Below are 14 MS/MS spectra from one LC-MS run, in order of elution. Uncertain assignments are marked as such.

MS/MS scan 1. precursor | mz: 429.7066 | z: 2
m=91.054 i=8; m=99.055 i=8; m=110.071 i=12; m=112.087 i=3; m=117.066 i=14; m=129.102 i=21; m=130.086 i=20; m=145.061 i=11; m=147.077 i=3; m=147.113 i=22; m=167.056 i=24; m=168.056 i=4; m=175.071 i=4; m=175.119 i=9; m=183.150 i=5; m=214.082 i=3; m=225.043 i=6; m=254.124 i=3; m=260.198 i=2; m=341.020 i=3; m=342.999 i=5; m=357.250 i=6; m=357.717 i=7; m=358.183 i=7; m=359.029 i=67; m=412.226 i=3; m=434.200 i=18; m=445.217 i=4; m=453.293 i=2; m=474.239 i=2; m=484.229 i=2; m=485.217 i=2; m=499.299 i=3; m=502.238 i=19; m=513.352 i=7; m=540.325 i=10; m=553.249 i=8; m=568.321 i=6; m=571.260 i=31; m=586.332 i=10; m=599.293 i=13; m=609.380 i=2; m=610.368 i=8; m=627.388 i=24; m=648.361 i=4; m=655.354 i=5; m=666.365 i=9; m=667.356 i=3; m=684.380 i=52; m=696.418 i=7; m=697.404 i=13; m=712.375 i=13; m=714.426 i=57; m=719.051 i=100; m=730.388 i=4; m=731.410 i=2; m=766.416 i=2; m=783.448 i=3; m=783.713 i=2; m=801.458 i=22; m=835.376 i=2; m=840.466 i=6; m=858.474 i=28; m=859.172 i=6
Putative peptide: no reliable match
Measured neutral mass: 857.399 Da

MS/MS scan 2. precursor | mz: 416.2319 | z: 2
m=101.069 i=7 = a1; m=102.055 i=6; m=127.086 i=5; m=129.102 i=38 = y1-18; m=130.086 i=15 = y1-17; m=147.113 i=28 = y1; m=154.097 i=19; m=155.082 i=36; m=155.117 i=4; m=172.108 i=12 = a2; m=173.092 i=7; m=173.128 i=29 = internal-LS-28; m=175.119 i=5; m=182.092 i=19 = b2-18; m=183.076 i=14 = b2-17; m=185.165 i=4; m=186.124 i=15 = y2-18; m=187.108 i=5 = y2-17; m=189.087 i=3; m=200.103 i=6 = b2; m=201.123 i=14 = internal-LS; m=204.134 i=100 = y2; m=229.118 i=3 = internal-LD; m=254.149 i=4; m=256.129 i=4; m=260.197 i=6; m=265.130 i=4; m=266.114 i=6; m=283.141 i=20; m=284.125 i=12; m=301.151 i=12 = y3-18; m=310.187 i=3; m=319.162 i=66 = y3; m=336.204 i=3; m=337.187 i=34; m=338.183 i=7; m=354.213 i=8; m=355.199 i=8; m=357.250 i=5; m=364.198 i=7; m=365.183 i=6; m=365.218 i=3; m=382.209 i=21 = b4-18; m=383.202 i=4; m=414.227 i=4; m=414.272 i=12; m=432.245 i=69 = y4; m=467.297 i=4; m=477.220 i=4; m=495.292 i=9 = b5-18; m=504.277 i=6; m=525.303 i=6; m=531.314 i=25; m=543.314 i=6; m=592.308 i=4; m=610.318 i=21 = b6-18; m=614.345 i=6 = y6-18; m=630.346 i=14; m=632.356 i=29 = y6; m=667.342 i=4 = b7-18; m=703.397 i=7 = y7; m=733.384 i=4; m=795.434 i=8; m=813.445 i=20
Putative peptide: QALSLDGK (0.95)
PTMs: none
Bond coverage: 6 of 7
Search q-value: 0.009
Measured neutral mass: 830.449 Da

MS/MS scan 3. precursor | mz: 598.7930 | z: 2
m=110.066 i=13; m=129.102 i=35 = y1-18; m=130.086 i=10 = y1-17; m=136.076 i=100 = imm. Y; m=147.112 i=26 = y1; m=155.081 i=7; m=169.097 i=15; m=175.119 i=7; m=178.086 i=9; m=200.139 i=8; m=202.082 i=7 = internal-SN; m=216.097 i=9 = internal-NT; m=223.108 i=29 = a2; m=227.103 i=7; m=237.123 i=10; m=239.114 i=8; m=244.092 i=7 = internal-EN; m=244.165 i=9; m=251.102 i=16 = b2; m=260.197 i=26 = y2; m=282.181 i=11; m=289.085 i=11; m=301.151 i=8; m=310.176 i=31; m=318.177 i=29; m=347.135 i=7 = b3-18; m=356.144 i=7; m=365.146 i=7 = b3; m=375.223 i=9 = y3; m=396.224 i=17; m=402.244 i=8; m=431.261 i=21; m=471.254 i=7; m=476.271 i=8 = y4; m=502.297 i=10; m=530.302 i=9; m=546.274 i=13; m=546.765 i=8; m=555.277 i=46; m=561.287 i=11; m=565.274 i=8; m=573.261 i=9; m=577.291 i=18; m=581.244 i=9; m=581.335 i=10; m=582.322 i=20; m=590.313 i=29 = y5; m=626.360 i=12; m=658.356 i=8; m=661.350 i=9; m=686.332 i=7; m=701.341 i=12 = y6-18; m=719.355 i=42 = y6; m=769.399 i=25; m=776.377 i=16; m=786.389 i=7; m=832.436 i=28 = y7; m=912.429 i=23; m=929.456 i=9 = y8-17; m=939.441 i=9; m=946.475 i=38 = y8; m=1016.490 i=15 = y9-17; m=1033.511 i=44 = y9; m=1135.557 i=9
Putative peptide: YSNLENTDLK (0.99)
PTMs: none
Bond coverage: 9 of 9
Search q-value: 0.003
Measured neutral mass: 1195.571 Da

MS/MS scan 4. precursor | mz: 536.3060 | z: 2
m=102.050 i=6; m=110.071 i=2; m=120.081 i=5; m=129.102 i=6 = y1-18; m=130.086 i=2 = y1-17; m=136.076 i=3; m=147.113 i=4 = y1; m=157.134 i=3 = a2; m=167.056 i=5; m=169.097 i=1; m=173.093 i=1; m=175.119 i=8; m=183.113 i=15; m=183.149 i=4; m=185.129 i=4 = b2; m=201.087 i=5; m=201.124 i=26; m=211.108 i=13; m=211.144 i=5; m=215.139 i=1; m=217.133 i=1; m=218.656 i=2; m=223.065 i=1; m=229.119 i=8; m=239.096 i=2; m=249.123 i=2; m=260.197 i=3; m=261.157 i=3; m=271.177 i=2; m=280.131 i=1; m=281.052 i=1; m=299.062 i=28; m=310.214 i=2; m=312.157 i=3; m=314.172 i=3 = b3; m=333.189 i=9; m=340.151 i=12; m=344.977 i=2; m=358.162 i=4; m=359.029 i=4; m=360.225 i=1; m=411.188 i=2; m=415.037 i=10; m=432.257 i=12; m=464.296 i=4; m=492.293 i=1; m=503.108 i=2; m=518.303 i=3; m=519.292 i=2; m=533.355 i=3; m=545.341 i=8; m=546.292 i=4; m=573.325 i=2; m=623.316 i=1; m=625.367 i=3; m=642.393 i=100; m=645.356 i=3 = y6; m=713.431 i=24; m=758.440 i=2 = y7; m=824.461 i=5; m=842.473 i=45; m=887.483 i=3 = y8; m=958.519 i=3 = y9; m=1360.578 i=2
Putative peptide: LAELEGALQK (0.80)
Measured neutral mass: 1070.597 Da
Probable second peptide in the scan: EVEAPLVSAR (2+), giving y1 175.119, b2 229.119, y3 333.189, b3 358.162, y4 432.257, y5 545.341, y6 642.393, y7 713.431, y8 842.473

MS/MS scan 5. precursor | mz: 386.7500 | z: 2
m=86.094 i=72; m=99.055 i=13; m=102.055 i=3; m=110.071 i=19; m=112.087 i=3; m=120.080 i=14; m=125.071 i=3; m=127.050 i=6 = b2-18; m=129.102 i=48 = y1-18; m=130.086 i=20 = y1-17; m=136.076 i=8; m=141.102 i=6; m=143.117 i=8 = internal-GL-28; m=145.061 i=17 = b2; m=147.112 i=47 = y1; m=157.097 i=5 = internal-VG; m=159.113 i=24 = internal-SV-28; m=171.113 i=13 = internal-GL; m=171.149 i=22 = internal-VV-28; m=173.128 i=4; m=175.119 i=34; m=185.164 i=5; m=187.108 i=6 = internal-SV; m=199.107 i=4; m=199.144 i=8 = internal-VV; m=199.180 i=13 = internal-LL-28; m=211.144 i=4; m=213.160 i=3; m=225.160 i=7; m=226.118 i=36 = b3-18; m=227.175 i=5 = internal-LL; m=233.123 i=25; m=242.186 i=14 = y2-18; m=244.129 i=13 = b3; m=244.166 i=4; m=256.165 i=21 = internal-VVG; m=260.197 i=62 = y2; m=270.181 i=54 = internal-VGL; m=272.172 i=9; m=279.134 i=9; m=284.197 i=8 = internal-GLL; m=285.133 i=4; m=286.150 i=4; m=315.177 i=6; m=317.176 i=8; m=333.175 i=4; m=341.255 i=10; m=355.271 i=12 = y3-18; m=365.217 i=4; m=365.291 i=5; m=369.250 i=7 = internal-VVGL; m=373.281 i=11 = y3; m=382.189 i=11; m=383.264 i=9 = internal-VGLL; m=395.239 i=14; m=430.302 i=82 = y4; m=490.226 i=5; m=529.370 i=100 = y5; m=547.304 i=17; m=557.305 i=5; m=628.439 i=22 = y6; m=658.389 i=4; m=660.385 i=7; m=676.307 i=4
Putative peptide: GSVVGLLK (0.95)
PTMs: none
Bond coverage: 6 of 7
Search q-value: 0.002
Measured neutral mass: 771.485 Da

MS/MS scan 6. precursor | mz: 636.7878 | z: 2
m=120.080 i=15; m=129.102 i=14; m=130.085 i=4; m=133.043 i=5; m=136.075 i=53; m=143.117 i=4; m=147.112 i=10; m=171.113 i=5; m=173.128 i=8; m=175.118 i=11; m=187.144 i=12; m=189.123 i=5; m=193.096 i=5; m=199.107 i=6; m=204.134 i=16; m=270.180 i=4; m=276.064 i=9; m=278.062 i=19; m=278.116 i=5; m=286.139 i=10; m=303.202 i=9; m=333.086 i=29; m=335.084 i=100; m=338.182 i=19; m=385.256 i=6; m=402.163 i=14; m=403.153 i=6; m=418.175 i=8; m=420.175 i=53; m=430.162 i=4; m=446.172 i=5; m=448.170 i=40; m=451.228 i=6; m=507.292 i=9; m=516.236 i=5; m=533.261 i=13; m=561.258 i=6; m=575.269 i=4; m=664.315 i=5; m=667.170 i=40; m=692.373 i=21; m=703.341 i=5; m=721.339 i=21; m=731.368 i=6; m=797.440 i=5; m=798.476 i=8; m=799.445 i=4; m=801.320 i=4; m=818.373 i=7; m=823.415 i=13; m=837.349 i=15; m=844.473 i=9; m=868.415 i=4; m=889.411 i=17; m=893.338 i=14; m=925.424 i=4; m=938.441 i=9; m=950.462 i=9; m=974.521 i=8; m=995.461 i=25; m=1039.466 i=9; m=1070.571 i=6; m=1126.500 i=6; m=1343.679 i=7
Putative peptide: no peptide assigned
Measured neutral mass: 1271.561 Da

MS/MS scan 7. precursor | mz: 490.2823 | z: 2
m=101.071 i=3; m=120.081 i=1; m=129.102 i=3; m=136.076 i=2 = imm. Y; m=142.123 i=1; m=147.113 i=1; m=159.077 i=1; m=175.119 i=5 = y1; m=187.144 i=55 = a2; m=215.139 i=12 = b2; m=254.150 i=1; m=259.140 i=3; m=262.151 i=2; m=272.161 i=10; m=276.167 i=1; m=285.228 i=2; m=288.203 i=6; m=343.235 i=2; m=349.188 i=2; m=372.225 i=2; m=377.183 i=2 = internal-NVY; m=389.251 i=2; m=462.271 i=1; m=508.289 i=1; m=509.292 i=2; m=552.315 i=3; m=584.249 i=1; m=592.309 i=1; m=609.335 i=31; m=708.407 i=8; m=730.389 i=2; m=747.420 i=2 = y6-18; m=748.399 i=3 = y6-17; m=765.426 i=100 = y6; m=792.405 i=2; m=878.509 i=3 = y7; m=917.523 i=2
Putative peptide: TLTLNVYR (0.25)
Measured neutral mass: 978.550 Da

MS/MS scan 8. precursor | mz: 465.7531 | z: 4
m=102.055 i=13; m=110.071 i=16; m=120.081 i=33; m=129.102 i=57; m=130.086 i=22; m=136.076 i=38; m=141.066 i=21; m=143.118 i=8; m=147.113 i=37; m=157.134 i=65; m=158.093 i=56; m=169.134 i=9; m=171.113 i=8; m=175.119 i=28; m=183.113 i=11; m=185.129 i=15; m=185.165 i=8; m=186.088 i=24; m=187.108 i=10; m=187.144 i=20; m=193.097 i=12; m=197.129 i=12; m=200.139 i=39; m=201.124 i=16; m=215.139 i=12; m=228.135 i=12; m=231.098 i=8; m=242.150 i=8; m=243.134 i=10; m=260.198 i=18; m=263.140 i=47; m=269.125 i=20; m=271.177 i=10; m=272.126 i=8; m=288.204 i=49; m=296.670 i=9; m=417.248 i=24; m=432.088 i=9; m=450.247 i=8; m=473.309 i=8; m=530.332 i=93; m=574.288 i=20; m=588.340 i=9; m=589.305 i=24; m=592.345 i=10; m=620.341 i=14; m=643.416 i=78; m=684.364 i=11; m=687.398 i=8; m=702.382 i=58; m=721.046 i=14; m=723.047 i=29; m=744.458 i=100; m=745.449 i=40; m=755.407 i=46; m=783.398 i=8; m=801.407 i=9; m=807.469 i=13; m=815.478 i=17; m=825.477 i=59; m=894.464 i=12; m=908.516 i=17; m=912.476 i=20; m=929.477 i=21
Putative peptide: no confident match
Measured neutral mass: 1858.983 Da

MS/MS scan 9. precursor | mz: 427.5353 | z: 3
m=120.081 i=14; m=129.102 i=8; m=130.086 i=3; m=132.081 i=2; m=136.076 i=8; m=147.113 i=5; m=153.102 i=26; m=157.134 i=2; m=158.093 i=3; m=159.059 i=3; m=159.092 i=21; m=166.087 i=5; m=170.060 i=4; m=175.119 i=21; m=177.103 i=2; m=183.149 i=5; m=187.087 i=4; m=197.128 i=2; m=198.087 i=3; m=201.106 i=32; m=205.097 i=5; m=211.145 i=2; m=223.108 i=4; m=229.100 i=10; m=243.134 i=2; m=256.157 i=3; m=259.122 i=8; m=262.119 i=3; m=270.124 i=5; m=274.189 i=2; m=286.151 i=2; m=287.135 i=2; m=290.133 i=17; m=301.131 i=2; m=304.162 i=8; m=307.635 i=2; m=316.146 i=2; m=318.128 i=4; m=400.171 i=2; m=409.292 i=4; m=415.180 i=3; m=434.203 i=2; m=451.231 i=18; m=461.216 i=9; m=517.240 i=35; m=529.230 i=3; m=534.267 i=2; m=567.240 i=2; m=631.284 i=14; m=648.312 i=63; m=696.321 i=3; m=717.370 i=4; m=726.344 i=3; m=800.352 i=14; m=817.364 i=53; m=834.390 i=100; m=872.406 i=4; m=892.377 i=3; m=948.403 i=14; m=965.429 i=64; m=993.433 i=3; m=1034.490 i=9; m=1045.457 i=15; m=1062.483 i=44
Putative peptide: unassigned
Measured neutral mass: 1279.584 Da

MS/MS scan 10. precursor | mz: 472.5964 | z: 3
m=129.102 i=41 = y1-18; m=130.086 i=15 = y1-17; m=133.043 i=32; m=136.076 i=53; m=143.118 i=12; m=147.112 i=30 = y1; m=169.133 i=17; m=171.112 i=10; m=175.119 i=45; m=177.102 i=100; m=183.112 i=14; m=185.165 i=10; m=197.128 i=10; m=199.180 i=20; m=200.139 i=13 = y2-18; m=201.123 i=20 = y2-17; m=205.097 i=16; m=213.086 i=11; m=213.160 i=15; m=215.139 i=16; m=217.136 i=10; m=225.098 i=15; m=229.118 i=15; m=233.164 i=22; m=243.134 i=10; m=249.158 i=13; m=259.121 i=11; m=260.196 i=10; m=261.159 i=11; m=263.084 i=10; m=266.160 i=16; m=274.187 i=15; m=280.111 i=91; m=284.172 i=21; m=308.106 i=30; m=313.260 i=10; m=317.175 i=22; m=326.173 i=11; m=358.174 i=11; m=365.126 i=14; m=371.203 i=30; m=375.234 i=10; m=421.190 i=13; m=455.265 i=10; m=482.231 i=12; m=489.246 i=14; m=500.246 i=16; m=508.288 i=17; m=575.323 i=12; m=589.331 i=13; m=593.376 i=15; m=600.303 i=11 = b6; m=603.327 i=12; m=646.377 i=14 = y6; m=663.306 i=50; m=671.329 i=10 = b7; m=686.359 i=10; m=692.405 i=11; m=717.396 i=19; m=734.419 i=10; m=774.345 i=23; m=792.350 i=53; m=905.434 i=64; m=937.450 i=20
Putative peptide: KDDVAAAVSEVIAK (0.55)
Measured neutral mass: 1414.767 Da
Probable second peptide in the scan: GFC[Carbamidomethyl]FLEYESHK (3+), giving b2 205.097, y2 284.172, b3 365.126, y3 371.203, y4 500.246, y5 663.306, y6 792.350, y7 905.434

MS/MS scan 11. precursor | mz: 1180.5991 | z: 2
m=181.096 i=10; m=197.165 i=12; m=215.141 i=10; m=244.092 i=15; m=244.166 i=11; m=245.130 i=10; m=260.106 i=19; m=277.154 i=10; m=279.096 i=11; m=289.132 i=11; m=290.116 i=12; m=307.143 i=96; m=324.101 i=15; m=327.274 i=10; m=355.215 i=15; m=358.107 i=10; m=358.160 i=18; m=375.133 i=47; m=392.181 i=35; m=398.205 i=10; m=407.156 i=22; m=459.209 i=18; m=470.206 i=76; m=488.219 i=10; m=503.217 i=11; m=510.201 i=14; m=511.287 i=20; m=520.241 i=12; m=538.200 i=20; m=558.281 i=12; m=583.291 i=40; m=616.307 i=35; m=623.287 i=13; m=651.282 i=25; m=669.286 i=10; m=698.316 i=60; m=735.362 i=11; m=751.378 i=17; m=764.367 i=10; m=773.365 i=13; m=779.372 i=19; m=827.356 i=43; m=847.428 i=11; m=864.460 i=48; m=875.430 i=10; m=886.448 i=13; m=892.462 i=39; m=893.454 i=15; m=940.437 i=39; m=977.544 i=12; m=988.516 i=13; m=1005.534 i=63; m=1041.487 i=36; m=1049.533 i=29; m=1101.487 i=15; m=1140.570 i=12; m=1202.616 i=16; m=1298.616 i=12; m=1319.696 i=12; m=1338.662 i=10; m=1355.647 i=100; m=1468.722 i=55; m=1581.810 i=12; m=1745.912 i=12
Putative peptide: no confident match
Measured neutral mass: 2359.184 Da

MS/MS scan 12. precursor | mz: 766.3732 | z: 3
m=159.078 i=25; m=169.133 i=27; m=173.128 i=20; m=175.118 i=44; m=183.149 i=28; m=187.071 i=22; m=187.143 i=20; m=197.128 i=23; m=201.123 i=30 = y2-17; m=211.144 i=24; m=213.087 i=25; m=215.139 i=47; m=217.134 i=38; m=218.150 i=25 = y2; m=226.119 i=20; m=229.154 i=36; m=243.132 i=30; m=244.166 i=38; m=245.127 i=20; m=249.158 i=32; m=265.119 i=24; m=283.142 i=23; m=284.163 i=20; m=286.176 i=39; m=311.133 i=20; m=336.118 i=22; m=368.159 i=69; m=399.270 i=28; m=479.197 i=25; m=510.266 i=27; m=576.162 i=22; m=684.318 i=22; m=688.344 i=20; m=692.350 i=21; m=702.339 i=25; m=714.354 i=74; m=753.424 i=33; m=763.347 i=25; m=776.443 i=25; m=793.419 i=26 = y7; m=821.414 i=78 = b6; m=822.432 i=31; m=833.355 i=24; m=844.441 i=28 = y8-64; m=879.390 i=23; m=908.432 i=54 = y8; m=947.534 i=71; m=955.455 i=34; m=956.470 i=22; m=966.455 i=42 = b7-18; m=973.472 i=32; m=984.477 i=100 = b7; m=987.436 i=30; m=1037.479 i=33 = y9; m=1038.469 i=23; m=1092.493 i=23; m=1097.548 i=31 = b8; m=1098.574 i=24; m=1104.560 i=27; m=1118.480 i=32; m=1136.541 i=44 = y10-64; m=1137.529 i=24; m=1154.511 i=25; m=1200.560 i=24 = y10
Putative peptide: KTLYWEYIYEDSM[Oxidation]DLIAK (0.90)
PTMs: oxidation on M13
Bond coverage: 7 of 17
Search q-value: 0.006
Measured neutral mass: 2296.098 Da

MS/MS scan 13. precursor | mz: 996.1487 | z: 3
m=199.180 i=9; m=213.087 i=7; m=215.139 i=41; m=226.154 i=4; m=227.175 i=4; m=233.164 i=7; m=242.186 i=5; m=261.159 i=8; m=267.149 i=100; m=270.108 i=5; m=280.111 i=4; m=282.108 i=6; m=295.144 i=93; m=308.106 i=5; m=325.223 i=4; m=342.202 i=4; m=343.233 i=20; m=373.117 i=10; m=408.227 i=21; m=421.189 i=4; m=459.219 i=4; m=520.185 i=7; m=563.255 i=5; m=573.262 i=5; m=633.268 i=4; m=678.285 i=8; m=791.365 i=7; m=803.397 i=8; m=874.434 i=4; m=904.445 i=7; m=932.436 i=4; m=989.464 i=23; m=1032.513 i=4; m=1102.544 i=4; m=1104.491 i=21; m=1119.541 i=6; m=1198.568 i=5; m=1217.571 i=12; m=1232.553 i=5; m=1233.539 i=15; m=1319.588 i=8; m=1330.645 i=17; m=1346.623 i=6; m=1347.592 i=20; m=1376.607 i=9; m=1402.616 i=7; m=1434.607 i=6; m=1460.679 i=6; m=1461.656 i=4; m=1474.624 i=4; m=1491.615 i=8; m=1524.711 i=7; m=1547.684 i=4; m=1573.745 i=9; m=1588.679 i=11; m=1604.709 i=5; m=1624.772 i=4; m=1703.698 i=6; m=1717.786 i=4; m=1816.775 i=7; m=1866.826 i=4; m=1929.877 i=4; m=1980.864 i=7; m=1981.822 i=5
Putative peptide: none found
Measured neutral mass: 2985.424 Da

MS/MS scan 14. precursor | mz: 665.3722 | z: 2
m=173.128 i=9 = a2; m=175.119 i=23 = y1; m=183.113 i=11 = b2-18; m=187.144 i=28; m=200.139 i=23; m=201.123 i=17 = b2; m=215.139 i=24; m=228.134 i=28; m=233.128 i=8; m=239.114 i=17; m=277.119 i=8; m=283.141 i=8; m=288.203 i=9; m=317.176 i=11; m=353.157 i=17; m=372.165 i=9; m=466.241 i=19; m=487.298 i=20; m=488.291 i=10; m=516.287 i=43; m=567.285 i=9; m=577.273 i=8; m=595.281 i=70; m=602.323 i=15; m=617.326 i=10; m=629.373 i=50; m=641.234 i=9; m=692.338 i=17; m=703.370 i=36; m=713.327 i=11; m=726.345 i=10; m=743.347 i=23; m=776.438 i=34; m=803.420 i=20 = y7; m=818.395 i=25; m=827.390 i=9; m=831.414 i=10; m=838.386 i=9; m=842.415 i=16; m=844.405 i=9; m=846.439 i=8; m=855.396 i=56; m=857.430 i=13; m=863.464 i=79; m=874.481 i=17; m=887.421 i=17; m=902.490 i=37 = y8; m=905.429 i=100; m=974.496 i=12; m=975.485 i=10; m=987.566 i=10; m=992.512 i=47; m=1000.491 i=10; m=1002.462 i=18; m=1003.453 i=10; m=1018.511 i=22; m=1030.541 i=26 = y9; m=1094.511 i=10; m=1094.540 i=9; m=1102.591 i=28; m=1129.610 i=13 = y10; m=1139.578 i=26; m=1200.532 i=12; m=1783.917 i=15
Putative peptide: VTVQVDDIVSVR (0.90)
PTMs: none
Bond coverage: 5 of 11
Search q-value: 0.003
Measured neutral mass: 1328.730 Da
Probable second peptide in the scan: THNLEPYFESFINNLR (3+), giving b2 239.114, y2 288.203, b3 353.157, b4 466.241, y4 516.287, b5 595.281, y5 629.373, y6 776.438, b7 855.396, y7 863.464, y8 992.512, b8 1002.462, y9 1139.578

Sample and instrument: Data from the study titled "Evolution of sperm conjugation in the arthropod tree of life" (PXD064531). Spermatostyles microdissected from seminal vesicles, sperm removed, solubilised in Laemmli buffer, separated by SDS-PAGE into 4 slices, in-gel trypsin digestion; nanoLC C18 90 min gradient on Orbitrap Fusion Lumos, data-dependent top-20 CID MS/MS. Sample details: organism: Cuerna striata; material: spermatostyles (pooled from several males); extract: SDS-PAGE gel slice, in-gel tryptic digest; fraction: gel slice 4. The peptides come from proteins digested with trypsin. The measurements were made on Orbitrap Fusion Lumos.